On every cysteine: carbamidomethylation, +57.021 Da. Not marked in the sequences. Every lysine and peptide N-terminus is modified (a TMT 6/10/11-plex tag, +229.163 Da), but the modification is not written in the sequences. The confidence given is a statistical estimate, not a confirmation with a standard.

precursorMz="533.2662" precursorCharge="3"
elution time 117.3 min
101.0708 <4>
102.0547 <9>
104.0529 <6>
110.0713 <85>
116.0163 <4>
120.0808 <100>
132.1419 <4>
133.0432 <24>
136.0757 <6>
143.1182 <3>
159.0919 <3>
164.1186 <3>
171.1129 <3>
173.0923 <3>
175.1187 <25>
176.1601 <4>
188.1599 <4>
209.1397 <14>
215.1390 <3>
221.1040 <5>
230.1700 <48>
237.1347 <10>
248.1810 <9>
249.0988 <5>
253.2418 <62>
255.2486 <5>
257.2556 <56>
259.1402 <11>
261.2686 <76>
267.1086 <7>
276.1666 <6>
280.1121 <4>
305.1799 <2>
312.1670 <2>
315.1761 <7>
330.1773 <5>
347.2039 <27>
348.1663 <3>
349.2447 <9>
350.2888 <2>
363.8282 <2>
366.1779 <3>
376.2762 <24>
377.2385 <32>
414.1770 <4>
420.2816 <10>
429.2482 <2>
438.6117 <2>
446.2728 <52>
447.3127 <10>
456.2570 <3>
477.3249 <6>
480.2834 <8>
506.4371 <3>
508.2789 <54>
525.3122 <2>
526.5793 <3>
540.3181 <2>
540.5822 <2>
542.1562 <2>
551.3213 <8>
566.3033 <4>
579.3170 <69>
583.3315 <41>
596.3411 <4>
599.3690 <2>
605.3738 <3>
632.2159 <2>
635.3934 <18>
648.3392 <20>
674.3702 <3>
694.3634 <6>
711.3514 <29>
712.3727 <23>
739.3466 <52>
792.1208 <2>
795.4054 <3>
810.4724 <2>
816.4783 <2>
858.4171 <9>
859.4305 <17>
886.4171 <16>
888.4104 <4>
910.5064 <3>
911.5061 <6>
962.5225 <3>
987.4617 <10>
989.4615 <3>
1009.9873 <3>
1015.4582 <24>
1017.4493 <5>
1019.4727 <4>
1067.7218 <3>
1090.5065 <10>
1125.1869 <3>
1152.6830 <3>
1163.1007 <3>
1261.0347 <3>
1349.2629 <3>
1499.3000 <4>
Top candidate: FMACFEHVATR [almost certain]
PTMs: only the fixed ones
Elemental formula: C68[13C]4H109N18[15N]O18S2
Monoisotopic mass: 1596.7744 Da
Mass error: +1.5 ppm
Cleavages seen: 10 of 10
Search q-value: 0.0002
From protein: Structural maintenance of chromosomes protein (MGAL_10B028162, A0A8B6FDQ4)
Protein's organism: Mytilus galloprovincialis
Neutral mass: 1596.777 Da
Residues whose order the peaks leave open: none
What each peak is: 175.1187 [y1] | 276.1666 [y2] | 347.2039 [y3] | 446.2728 [y4] | 583.3315 [y5] | 712.3727 [y6] | 1019.4727 [y8] | 1090.5065 [y9] | 377.2385 [b1] | 508.2789 [b2] | 579.3170 [b3] | 739.3466 [b4] | 886.4171 [b5] | 1015.4582 [b6] | 259.1402 [y2-NH3] | 330.1773 [y3-NH3] | 429.2482 [y4-NH3] | 566.3033 [y5-NH3] | 694.3634 [y6-H2O] | 349.2447 [a1] | 480.2834 [a2] | 551.3213 [a3] | 711.3514 [a4] | 858.4171 [a5] | 987.4617 [a6] | 143.1182 [internal VA-CO] | 171.1129 [internal VA] | 173.0923 [internal AT] | 209.1397 [internal HV-CO] | 237.1347 [internal HV] | 249.0988 [internal EH-H2O] | 267.1086 [internal EH] | 348.1663 [internal EHV-H2O] | 366.1779 [internal EHV] | 414.1770 [internal FEH] | 102.0547 [immonium E] | 104.0529 [immonium M] | 110.0713 [immonium H] | 120.0808 [immonium F] | 133.0432 [immonium C(cam)] | 230.1700 [whole tag]

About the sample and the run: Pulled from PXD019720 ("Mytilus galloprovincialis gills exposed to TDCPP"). The biological material was derived from Mytilus galloprovincialis. The sample was digested using trypsin. The instrument used was LTQ Orbitrap Elite.